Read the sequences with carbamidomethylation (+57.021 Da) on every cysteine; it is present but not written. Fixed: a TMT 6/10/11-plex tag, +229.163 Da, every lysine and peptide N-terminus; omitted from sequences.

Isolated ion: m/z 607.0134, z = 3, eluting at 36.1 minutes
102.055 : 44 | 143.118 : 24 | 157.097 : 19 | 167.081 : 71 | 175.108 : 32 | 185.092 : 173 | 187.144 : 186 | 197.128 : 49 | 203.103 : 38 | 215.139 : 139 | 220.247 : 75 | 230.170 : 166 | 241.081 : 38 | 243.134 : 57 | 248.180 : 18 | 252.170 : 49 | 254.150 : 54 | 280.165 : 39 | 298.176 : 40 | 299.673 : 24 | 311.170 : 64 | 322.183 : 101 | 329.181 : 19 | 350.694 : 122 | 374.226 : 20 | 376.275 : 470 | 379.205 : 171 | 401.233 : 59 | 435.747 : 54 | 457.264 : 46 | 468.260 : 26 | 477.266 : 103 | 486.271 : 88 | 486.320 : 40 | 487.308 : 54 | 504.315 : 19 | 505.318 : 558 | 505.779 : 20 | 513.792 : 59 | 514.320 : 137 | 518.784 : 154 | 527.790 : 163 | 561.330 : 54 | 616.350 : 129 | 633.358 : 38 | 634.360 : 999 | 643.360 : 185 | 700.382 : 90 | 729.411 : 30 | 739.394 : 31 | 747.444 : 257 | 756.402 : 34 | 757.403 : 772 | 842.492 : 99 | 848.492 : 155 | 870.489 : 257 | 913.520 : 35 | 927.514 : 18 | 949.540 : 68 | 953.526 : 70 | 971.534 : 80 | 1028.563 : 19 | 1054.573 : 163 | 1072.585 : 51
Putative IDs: {"GNIEGGLTTIEEK": 0.99}
Share of listed intensity explained: 76% | Bonds covered: 11 of 12 | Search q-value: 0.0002 | Taxon: Oceanidesulfovibrio marinus | Observed mass: 1818.018 Da | Residues whose order the peaks leave open: G1-N2
Identified fragments: y1 = 376.275 | y2 = 505.318 | y3 = 634.360 | y4 = 747.444 | y4^2 = 374.226 | y5 = 848.492 | y6 = 949.540 | b2 = 401.233 | b3 = 514.320 | b4 = 643.360 | b5 = 700.382 | b6 = 757.403 | b7 = 870.489 | b8 = 971.534 | b9 = 1072.585 | y2-H2O = 487.308 | y3-H2O = 616.350 | b6-H2O = 739.394 | b8-H2O = 953.526 | b9-H2O = 1054.573 | a3 = 486.320 | a6 = 729.411 | a7 = 842.492 | internal TT-CO = 175.108 | internal TT-H2O = 185.092 | internal LT-CO = 187.144 | internal LT-H2O = 197.128 | internal TT = 203.103 | internal LT = 215.139 | internal IE = 243.134 | internal GGLT = 329.181 | immonium E = 102.055 | cleaved tag = 230.170

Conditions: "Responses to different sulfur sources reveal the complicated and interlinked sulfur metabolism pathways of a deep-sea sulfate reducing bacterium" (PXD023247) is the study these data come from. The specimen is from Oceanidesulfovibrio marinus. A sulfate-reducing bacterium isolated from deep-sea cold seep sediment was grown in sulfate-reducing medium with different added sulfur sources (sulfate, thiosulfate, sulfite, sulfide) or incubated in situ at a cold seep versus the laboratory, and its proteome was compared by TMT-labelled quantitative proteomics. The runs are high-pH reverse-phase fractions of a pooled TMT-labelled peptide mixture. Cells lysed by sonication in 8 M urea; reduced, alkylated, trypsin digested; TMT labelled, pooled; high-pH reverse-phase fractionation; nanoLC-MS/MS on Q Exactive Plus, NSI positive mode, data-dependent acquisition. The protease used was trypsin. Run on Q Exactive Plus, fragmented with HCD.